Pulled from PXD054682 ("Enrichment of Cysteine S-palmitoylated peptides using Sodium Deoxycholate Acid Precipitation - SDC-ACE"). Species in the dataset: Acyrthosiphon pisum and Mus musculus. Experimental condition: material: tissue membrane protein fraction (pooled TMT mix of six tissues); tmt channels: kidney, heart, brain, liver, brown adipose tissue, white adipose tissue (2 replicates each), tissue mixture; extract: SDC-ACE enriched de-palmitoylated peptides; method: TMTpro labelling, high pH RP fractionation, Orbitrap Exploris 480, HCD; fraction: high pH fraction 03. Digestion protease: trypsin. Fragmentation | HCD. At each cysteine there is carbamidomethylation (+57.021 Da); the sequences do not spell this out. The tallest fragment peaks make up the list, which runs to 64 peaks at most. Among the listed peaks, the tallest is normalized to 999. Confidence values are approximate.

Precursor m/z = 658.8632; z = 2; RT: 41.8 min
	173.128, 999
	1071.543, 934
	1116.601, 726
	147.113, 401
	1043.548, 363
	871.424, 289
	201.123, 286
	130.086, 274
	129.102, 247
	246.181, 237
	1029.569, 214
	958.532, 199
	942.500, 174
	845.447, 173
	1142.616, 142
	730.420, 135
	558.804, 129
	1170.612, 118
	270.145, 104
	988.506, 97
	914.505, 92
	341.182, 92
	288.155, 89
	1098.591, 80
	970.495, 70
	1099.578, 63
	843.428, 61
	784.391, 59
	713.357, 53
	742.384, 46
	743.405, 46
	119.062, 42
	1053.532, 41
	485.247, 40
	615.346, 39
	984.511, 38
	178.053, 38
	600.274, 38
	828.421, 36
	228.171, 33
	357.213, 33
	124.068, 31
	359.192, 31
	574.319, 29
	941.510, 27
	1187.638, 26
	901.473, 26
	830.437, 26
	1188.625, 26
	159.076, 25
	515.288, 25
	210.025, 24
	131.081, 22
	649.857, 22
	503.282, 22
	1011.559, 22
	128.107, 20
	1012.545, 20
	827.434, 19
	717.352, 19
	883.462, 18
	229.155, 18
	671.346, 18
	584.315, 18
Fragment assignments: y1 +K 147.113, y2 +V 246.181, y5 +GAE 503.282, y6 +A 574.319, y7 +R 730.420, y8 +D 845.447, y9 +I 958.532, y10 +A 1029.569, y10^2 515.288, y11 +S 1116.601, y11^2 558.804, y12^2 +L 615.346, b2 +SL 201.123, b3 +S 288.155, b4 +A 359.192, b7 +IDR 743.405, b10 +AGA 942.500, b11 +E 1071.543, b12 +V 1170.612, y1-H2O 129.102, y1-NH3 130.086, y2-H2O 228.171, y2-NH3 229.155, y3-H2O 357.213, y8-H2O 827.434, y8-NH3 828.421, y9-NH3 941.510, y10-H2O 1011.559, y10-NH3 1012.545, y11-H2O 1098.591, y11-NH3 1099.578, b3-H2O 270.145, b4-H2O 341.182, b11-H2O 1053.532, a2 173.128, a10 914.505, a11 1043.548, a12 1142.616, prec-H2O^2 649.857, SA-CO internal 131.081, SA internal 159.076
Best match: SLSAIDRAGAEVK
Probability: 0.99
Mods: none
Chemical formula: C55H97N17O20
Calculated monoisotopic mass: 1315.7096 Da
Precursor mass error: +1.7 ppm
Cleavages seen: 11 of 12
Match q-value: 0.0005
From protein: Apoptosis-inducing factor 1, mitochondrial (Aifm1, Q9Z0X1)
Residues: 265-277
Protein's organism: Mus musculus
Neutral mass: 1315.712 Da
Residues whose order the peaks leave open: G9-A10